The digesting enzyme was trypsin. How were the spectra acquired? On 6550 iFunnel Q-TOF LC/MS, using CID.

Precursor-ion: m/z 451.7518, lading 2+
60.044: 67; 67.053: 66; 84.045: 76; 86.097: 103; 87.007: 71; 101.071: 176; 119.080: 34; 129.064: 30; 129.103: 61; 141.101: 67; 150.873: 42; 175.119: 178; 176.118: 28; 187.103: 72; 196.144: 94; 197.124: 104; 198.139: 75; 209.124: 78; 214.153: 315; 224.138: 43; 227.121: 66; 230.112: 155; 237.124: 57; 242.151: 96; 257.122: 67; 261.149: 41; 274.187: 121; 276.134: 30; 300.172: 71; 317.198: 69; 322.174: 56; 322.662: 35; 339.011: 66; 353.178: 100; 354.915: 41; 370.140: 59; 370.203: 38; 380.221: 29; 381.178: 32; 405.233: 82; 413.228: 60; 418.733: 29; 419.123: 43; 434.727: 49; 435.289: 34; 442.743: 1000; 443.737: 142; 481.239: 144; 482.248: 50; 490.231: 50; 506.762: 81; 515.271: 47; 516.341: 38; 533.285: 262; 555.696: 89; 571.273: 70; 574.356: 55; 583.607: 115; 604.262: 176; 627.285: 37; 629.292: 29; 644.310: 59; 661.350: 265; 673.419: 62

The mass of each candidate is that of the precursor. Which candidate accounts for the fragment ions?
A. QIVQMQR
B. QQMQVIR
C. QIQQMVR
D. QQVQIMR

Answer: C, QIQQMVR. Matches among the b and y ions: 3 for A, 2 for B, 7 for C and 2 for D.

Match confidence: strong
Fragment assignments:
84.05: Imm-Q-NH3
86.10: Imm-L/I
101.07: a1
175.12: y1
214.15: a2
224.14: b2-H2O
242.15: b2
257.12: internal QQ
274.19: y2
322.66: y5-NH3^2
353.18: b3-NH3
370.20: b3
405.23: y3
442.74: precursor-H2O^2
481.24: b4-NH3
533.29: y4
644.31: y5-NH3
661.35: y5